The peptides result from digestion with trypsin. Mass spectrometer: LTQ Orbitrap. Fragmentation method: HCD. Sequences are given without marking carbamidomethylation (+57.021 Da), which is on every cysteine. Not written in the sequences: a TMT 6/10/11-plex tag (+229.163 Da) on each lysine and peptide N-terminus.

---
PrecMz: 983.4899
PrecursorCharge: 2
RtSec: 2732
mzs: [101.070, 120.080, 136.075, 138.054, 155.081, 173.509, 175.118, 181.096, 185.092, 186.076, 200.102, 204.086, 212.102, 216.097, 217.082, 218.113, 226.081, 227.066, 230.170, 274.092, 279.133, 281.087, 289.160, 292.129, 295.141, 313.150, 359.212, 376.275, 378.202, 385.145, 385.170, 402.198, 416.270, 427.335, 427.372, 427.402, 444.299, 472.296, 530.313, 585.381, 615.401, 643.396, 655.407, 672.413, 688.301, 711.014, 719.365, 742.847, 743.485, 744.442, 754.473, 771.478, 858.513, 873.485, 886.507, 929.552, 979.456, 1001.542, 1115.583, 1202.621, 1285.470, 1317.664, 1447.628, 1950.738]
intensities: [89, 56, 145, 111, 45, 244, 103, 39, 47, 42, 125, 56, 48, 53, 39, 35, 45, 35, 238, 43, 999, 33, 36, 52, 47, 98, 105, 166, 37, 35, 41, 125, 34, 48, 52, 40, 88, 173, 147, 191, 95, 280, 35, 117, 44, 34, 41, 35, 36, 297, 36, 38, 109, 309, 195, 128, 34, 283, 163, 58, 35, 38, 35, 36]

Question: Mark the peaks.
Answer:
ion	m/z
y2	279.133
y3	378.202
b2	416.270
b3	530.313
b4	643.396
b5	744.442
b6	873.485
b7	1001.542
b8	1115.583
b9	1202.621
a4	615.401
imm Q	101.070
imm Y	136.075
whole tag	230.170

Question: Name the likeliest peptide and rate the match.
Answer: SVNLTEQNSNNSAVPY (prob. 99%)

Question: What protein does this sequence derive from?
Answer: Supervillin (SVIL, O95425), residues 1425 to 1440.